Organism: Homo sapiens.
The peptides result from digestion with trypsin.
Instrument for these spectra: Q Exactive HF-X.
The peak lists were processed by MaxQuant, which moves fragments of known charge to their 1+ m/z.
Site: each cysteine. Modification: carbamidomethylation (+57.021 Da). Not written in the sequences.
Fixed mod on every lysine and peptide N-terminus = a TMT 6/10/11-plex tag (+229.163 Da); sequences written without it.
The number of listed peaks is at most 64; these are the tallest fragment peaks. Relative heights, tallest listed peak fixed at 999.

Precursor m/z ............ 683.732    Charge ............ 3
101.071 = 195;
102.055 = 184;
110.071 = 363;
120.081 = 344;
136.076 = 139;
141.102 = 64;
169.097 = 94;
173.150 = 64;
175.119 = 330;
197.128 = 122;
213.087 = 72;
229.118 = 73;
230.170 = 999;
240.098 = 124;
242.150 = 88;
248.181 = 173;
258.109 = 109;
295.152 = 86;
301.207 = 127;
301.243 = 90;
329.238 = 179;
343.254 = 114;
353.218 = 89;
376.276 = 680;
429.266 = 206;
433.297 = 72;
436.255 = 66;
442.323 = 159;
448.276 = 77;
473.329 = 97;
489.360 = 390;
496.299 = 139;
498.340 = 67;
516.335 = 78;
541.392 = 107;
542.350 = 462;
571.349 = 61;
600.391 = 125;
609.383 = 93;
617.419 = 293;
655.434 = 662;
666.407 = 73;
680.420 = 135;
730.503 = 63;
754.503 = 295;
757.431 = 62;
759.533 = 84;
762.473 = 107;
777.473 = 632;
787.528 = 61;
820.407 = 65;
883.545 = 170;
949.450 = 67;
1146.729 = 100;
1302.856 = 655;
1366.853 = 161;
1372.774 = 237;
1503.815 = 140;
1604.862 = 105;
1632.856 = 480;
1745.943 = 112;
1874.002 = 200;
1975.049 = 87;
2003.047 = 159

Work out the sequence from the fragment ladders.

Precursor m/z = 683.732, charge = 3+, neutral mass = 2048.174 Da.

y fragments, read from the C-terminus, starting with one water and one proton (19.018):
y1 175.119: +156.101 = R
y? 496.299: +321.180 = residues left unassigned
y? 609.383: +113.084 = L/I
y? 680.420: +71.037 = A
y? 777.473: +97.053 = P
From the final y ion to the whole peptide (MH+): 1271.71 = residues left unassigned

In the b series, reading runs from the N-terminus and begins at a proton (1.007):
b1 301.207: +300.200 = A with the terminal +229.16
b2 429.266: +128.059 = Q
b3 542.350: +113.084 = L/I
b4 655.434: +113.084 = L/I
b5 754.503: +99.069 = V
b6 883.545: +129.042 = E

b 883.545 plus y 777.473 differs from the neutral mass plus two protons by 389.17 = residues left unassigned

From these steps alone: AQLLVE<gap 389.17>PAL<gap 321.180>R. L = Leu or Ile.

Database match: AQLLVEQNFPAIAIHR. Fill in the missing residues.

QNF accounts for the 389.17 gap (calc. 389.170).
AIH accounts for the 321.180 gap (calc. 321.180).
The whole peptide comes to 2048.173 Da, against 2048.174 measured.

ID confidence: 99%
Peak annotations:
* 175.119 = y1 +R
* 496.299 = y4 +AIH
* 609.383 = y5 +I
* 680.420 = y6 +A
* 777.473 = y7 +P
* 301.207 = b1 +A
* 429.266 = b2 +Q
* 542.350 = b3 +L
* 655.434 = b4 +L
* 754.503 = b5 +V
* 883.545 = b6 +E
* 295.152 = y2-NH3
* 353.218 = internal PAIA
* 101.071 = Imm-Q
* 102.055 = Imm-E
* 110.071 = Imm-H
* 120.081 = Imm-F
* 230.170 = intact tag